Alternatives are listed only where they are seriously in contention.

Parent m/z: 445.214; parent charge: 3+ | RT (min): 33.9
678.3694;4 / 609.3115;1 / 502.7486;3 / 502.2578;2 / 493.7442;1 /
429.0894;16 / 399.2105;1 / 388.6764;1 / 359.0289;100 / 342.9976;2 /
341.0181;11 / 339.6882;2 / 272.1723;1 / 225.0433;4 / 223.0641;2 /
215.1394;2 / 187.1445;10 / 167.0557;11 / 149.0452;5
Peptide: TLQNTPS(+79.97)LHSR
Confidence: fairly confident, 85%
Not ruled out: TLQNTPSLHS(+79.97)R (doubtful, 5%)
The fragments leave the site open.
Mods: phosphorylation on S7; Formula: C52H89N18O21P; Intensity explained: 11%; Backbone bonds with an ion: 3 of 10; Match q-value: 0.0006; From protein: Peroxisomal membrane protein PEX16 (PEX16, Q9Y5Y5); Residues: 177-187; Measured neutral mass: 1332.620 Da
Peak assignments, taking the likeliest candidate:
a2	187.14
b2	215.14
y6-H3PO4++	339.69
y6++	388.68
y3	399.21
y6-H3PO4	678.37

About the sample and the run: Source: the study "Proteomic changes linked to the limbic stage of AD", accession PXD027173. The sample was sourced from Homo sapiens. Recorded for this sample: material: brain tissue, entorhinal cortex; clinical group: Alzheimer's disease (Braak stage III-IV); extract: Fe(III)-IMAC phosphopeptide enrichment. Protease: trypsin. Spectra were acquired by HCD fragmentation; the instrument was Q Exactive HF.